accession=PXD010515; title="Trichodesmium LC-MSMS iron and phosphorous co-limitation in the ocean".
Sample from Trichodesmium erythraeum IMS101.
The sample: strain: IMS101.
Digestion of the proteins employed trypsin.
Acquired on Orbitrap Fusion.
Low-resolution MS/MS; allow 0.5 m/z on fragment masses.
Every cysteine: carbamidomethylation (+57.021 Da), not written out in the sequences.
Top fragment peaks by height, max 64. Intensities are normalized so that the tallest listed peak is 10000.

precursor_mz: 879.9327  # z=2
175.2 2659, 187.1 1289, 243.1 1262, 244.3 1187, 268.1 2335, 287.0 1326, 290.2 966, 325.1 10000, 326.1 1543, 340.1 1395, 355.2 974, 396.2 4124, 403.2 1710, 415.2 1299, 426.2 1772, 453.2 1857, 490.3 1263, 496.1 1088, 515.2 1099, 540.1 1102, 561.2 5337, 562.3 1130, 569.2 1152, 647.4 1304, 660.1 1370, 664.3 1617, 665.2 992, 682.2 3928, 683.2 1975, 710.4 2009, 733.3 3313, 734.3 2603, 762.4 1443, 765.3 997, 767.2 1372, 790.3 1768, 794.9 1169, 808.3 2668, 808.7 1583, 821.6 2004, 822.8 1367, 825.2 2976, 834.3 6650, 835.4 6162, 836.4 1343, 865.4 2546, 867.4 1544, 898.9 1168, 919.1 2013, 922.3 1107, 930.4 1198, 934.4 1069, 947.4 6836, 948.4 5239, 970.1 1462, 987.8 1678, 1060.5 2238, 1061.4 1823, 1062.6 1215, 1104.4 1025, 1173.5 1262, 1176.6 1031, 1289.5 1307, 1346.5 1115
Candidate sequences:
- LNGGAGNDILTGDASIDR (secure, 98%)
Precursor error: -2.0 ppm | Share of listed intensity explained: 49% | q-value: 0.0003 | Protein: Hemolysin-type calcium-binding region (Tery_3467, Q10YW6) | Location: 1048-1065 | Organism: Trichodesmium erythraeum | Neutral mass: 1757.851 Da | Order not shown by the fragments: L1-A5, N7-D8, G12-D13
Peak identities:
175.2: y1+
268.1: b3-NH3+
290.2: y2+
325.1: b4-NH3+
396.2: b5-NH3+
403.2: y3+
453.2: b6-NH3+
490.3: y4+
561.2: y5+
562.3: y5+ iso1
682.2: b8-NH3+
683.2: b8-NH3+ iso1
733.3: y7+
834.3: y8+
930.4: y9-NH3+
947.4: y9+
948.4: y9+ iso1
1060.5: y10+
1061.4: y10+ iso1
1289.5: y12+
1346.5: y13+